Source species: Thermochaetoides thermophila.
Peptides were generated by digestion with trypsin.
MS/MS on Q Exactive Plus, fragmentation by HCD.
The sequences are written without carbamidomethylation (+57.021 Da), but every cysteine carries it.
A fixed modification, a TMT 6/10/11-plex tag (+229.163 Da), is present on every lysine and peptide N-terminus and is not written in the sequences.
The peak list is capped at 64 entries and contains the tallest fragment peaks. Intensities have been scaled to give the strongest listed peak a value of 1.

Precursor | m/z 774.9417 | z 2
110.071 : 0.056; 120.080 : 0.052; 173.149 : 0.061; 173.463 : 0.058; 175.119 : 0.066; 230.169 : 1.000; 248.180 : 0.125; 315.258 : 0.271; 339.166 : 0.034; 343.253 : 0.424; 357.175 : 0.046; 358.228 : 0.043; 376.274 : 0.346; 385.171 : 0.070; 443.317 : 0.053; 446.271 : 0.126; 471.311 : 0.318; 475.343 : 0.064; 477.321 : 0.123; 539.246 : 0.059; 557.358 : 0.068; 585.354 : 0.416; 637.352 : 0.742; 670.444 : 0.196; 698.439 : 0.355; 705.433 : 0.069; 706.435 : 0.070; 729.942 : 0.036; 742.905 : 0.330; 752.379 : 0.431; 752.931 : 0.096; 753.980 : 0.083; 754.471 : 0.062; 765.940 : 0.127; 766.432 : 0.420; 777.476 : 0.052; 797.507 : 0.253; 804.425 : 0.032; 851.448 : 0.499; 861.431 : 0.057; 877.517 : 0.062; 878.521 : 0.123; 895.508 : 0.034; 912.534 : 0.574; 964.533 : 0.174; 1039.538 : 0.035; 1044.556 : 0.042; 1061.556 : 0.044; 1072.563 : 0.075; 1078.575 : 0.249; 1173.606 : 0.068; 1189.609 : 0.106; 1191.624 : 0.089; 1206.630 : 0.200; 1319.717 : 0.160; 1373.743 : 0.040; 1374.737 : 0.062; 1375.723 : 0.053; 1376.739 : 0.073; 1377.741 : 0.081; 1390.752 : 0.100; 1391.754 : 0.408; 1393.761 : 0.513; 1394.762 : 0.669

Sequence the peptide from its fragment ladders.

Precursor at m/z 774.9417 and 2+, hence neutral mass 1547.869 Da.

Stepping through the y ions from the C-terminus, beginning from water plus a proton (19.018):
y1 376.274: +357.256 = K(+229.16)
y2 477.321: +101.047 = T
y3 637.352: +160.031 = C(+57.02)
y4 752.379: +115.027 = D
y5 851.448: +99.069 = V
y6 964.533: +113.085 = L/I
y7 1078.575: +114.042 = N
y8 1206.630: +128.055 = Q
End of the y ladder to MH+: 342.25 = L/I with the terminal +229.16

b series | from N-terminus | start H+ (1.007):
b1 343.253: +342.246 = L/I with the terminal +229.16
b2 471.311: +128.058 = Q
b3 585.354: +114.043 = N
b4 698.439: +113.085 = L/I
b5 797.507: +99.068 = V
b6 912.534: +115.027 = D
b7 1072.563: +160.029 = C(+57.02)
b8 1173.606: +101.043 = T
The whole peptide (MH+ - H2O) lies 357.26 above the last b ion, matching K(+229.16)

Matched peptide: LQNIVDCTK. Calculated mass: 1547.875 Da. The steps do not tell L from I, so the letters chosen there are not shown by the ladders.

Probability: 0.99
Explained peaks:
230.169	cleaved tag
315.258	a_1
343.253	b_1
376.274	y_1
443.317	a_2
471.311	b_2
477.321	y_2
557.358	a_3
585.354	b_3
637.352	y_3
670.444	a_4
698.439	b_4
752.379	y_4
765.940	p-18^2
766.432	p-17^2
797.507	b_5
851.448	y_5
895.508	b_6-17
912.534	b_6
964.533	y_6
1061.556	y_7-17
1072.563	b_7
1078.575	y_7
1173.606	b_8
1189.609	y_8-17
1206.630	y_8